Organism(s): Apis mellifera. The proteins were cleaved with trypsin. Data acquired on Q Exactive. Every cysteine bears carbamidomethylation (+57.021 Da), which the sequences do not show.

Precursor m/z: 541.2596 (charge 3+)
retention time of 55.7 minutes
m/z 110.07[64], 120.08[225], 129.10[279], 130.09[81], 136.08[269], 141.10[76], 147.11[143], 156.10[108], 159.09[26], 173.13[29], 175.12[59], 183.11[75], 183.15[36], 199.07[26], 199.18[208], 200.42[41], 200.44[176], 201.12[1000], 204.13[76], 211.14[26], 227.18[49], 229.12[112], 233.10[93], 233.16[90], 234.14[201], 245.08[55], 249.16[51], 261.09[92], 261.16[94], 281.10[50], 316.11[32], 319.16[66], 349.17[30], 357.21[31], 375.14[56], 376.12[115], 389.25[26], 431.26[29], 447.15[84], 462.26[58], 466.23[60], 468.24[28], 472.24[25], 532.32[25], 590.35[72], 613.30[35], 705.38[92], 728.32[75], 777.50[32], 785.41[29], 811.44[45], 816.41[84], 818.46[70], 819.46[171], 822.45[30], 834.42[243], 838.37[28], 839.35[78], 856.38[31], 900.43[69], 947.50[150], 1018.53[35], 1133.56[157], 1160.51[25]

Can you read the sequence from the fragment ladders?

Precursor record: m/z 541.2596 | charge 3+ | neutral mass 1620.757 Da.

y series, C-terminal residue first, counted from water plus a proton (19.018):
y1 147.11: +128.09 = K
y2 234.14: +87.03 = S
y3 349.17: +115.03 = D
y4 462.26: +113.09 = L/I
y5 590.35: +128.09 = K
y6 705.38: +115.03 = D
y7 834.42: +129.04 = E
y8 947.50: +113.08 = L/I
y9 1018.53: +71.03 = A
y10 1133.56: +115.03 = D
Going from the last y ion to the whole peptide (MH+): 488.20 = residues left unassigned

b ions read from the N-terminal end; the starting point is a proton (1.007):
b2 229.12: +228.11 = possibly D + L/I, or E + V, or M + P (order not shown)
b(n) 1160.51: +931.39 = residues left unassigned

From b 229.12, y 1133.56 and the neutral mass: 260.09 = possibly E + M (order not shown)

Sequence with mass gaps: [228.11 Da][260.09 Da]DALEDKLDSK. L = Leu or Ile.

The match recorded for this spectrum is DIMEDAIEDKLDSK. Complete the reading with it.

The gap of 228.11 is DI, calculated 228.111.
The gap of 260.09 is ME, calculated 260.083.
Calculated mass 1620.755 Da; observed 1620.757 Da.

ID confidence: firm
Interpreted peaks:
- y1-H2O, 129.10
- y1-NH3, 130.09
- y1, 147.11
- a2, 201.12
- b2, 229.12
- ME-CO internal, 233.10
- y2, 234.14
- ED internal, 245.08
- ME internal, 261.09
- EDA internal, 316.11
- y3, 349.17
- DKL internal, 357.21
- MED internal, 376.12
- MEDA internal, 447.15
- y4, 462.26
- y5, 590.35
- y6, 705.38
- y7-H2O, 816.41
- y7, 834.42
- y8, 947.50
- y9, 1018.53
- y10, 1133.56
- b10, 1160.51